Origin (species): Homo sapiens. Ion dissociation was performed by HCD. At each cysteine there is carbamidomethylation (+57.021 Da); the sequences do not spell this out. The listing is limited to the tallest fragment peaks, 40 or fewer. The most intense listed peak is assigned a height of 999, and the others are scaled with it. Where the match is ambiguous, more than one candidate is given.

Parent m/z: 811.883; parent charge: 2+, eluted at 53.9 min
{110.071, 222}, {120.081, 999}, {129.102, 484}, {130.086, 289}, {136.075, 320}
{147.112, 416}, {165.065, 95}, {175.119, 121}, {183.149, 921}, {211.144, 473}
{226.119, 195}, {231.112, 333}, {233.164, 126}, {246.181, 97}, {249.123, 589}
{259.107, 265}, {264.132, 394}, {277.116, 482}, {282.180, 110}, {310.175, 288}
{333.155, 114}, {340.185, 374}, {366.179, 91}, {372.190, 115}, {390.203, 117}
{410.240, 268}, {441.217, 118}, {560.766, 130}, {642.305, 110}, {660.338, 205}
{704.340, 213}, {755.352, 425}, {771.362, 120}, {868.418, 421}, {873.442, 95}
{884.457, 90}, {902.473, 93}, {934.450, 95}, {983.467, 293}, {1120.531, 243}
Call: PIEYHDIWQMYK (confidence 99%)
Elemental formula: C77H107N17O20S
Monoisotopic mass: 1621.7599 Da
Bonds covered: 8 of 11
From protein: Ribonucleoside-diphosphate reductase subunit M2 (RRM2, P31350)
Taxon: Homo sapiens
Precursor neutral mass: 1621.751 Da
What each peak is: 110.071: imm H; 129.102: y1-H2O; 130.086: y1-NH3; 136.075: imm Y; 147.112: y1; 183.149: a2; 211.144: b2; 310.175: y2; 340.185: b3; 366.179: int HDI; 441.217: y3; 560.766: y8(2+); 642.305: y9(2+); 755.352: y5; 868.418: b7; 983.467: y7; 1120.531: y8